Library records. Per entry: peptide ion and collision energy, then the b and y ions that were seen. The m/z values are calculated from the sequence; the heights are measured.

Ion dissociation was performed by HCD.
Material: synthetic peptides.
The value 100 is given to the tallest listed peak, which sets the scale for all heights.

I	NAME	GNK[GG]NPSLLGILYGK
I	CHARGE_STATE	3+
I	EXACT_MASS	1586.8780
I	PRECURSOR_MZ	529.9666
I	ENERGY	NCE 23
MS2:
172.072=1 "b2"
204.134=3 "y2"
297.186=1 "y5 2+"
313.156=2 "b5 2+"
356.672=13 "b6 2+"
367.198=10 "y3"
382.239=18 "y7 2+"
413.214=14 "b7 2+"
414.210=4 "b3"
438.781=4 "y8 2+"
469.756=23 "b8 2+"
480.282=13 "y4"
498.267=7 "b9 2+"
528.253=9 "b4"
530.824=10 "y10 2+"
554.809=4 "b10 2+"
587.845=1 "y11 2+"
593.366=11 "y5"
611.351=2 "b11 2+"
650.387=100 "y6"
692.883=1 "b12 2+"
708.914=3 "y12 2+"
712.337=15 "b6"
763.471=51 "y7"
825.421=37 "b7"
876.555=23 "y8"
938.505=1 "b8"
963.587=1 "y9"
995.527=3 "b9"
$$$$

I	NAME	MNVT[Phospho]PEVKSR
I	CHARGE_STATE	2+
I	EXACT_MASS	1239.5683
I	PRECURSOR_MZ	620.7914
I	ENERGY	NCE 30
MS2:
175.119=8 "y1"
246.091=45 "b2"
262.151=5 "y2"
345.159=7 "b3"
358.208=10 "y6 2+"
390.246=7 "y3"
489.314=8 "y4"
498.250=5 "y8 2+"
555.271=10 "y9 2+"
715.410=100 "y6"
896.424=8 "y7"
995.492=8 "y8"
1109.535=4 "y9"
$$$$

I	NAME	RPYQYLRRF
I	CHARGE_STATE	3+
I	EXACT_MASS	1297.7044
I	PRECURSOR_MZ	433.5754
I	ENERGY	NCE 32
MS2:
166.086=7 "y1"
254.161=21 "b2"
273.145=5 "b4 2+"
296.190=2 "y4 2+"
322.187=6 "y2"
377.722=5 "y5 2+"
417.224=29 "b3"
441.751=3 "y6 2+"
489.269=8 "b7 2+"
523.283=12 "y7 2+"
545.283=27 "b4"
571.809=100 "y8 2+"
708.346=9 "b5"
882.494=2 "y6"
$$$$